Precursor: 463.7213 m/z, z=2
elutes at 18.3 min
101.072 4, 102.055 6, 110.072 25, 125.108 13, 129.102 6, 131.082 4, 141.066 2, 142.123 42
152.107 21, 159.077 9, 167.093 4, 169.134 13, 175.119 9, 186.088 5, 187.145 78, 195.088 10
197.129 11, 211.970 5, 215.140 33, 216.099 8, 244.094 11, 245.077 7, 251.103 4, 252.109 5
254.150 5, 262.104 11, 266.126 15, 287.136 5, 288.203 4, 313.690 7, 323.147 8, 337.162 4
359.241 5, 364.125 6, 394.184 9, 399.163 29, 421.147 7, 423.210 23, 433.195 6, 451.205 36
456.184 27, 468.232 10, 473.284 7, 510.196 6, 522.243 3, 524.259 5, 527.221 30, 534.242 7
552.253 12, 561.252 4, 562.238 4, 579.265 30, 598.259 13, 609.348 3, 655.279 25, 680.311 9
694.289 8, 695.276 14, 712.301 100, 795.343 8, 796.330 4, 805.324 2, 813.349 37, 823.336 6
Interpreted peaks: 262.104: y2 +QD; 399.163: y3 +H; 456.184: y4 +G; 527.221: y5 +A; 598.259: y6 +A; 655.279: y7 +G; 712.301: y8 +G; 813.349: y9 +T; 215.140: b2 +LT; 244.094: y2-H2O; 245.077: y2-NH3; 510.196: y5-NH3; 694.289: y8-H2O; 695.276: y8-NH3; 795.343: y9-H2O; 796.330: y9-NH3; 197.129: b2-H2O; 254.150: b3-H2O; 187.145: a2; 131.082: int TG-CO; 141.066: int TG-H2O; 159.077: int TG; 167.093: int GH-CO; 186.088: int GGA; 195.088: int GH; 216.099: int TGG; 266.126: int HQ; 287.136: int TGGA; 323.147: int GHQ; 337.162: int AAGH; 394.184: int AGHQ; 101.072: immonium Q; 110.072: immonium H
Peptide call: LTGGAAGHQD
Certainty: 0.99
Monoisotopic mass: 925.4254 Da | Precursor error: +2.9 ppm

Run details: Species sampled: Homo sapiens. The sample: material: stimulated saliva; extract: LysC and trypsin digest; method: nano-LC C18 reversed phase, Q Exactive HF, top12 DDA HCD. Peptide fragmentation: HCD.